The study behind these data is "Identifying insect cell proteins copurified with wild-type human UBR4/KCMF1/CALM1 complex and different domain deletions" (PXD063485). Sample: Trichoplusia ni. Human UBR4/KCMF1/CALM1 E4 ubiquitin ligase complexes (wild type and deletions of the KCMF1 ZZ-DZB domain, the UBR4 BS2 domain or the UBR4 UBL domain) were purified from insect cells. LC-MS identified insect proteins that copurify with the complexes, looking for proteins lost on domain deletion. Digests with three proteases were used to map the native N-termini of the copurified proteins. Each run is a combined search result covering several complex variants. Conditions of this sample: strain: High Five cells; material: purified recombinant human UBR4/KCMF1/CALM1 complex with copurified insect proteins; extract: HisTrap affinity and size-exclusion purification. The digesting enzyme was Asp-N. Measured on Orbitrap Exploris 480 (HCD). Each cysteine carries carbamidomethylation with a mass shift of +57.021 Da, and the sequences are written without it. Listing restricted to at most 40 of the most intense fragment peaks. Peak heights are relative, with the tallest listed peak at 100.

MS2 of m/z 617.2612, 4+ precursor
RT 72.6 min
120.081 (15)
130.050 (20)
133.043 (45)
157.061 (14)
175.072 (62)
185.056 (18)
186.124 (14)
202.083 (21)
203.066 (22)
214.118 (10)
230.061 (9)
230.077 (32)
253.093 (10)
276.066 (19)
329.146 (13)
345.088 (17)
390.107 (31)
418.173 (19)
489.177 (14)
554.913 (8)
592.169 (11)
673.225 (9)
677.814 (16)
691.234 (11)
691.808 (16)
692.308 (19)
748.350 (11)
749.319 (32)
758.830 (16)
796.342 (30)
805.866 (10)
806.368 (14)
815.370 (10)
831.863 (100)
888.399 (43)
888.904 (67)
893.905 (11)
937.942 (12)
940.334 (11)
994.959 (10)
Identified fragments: y3 +HDF = 418.173 | y7 = 940.334 | y12^2 = 796.342 | y13^2 +A = 831.863 | y13^3 = 554.913 | y14^2 +I = 888.399 | y15^2 +V = 937.942 | y16^2 +N = 994.959 | b2 +DS = 203.066 | b5 +CDN = 592.169 | b6 +V = 691.234 | y11-18^2 = 758.830 | b2-18 = 185.056 | b3-18 = 345.088 | b6-18 = 673.225 | a2 = 175.072 | int. NV-28 = 186.124 | int. DN-28 = 202.083 | int. NV = 214.118 | int. DN = 230.077 | int. HD = 253.093 | int. CD = 276.066 | int. DNV = 329.146 | int. CDN = 390.107 | int. CDNV = 489.177 | imm(F) = 120.081 | imm(C(cam)) = 133.043 | y14^2 isotope = 888.904
Possible identities: {"DSCDNVIAGFRYKCTTCHDF": "very likely"}
PTMs: only the fixed ones; Chemical formula: C103H152N30O35S3; Calculated monoisotopic mass: 2465.0199 Da; Backbone bonds with an ion: 8 of 19; Source protein: Sequestosome-1-like isoform X1 (LOC113496361, A0A7E5VT66); Residues the ladder does not order: D1-S2, C3-D4, G9-K13, C14-C17, H18-F20